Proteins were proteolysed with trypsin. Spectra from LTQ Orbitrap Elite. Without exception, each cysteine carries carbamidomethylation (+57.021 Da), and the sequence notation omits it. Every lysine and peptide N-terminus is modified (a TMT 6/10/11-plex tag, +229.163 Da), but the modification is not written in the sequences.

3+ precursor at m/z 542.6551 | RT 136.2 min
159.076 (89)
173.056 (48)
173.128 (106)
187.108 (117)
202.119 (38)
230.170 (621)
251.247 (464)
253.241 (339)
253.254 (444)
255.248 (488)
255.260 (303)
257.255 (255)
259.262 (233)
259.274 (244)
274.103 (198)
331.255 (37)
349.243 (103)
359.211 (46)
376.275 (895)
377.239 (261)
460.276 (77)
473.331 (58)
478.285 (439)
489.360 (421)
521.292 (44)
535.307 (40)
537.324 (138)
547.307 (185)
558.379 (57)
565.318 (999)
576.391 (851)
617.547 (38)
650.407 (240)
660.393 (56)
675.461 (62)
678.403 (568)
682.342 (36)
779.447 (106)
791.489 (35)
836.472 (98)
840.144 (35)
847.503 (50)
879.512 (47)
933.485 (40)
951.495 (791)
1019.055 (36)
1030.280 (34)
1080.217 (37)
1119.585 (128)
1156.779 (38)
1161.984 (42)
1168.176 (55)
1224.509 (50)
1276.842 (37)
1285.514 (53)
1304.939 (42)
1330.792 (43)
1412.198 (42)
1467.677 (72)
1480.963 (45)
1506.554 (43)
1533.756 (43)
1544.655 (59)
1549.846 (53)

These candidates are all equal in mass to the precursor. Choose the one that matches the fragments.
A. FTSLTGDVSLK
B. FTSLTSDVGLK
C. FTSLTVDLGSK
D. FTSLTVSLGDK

Answer: A

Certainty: near certain
Identified fragments: 159.076 = internal-TG, 173.056 = internal-GD, 187.108 = internal-VS, 230.170 = whole tag, 274.103 = internal-TGD, 349.243 = a1, 376.275 = y1, 377.239 = b1, 460.276 = b2-H2O, 478.285 = b2, 489.360 = y2, 537.324 = a3, 547.307 = b3-H2O, 558.379 = y3-H2O, 565.318 = b3, 576.391 = y3, 650.407 = a4, 660.393 = b4-H2O, 675.461 = y4, 678.403 = b4, 779.447 = b5, 836.472 = b6, 847.503 = y6, 933.485 = b7-H2O, 951.495 = b7, 1119.585 = b9-H2O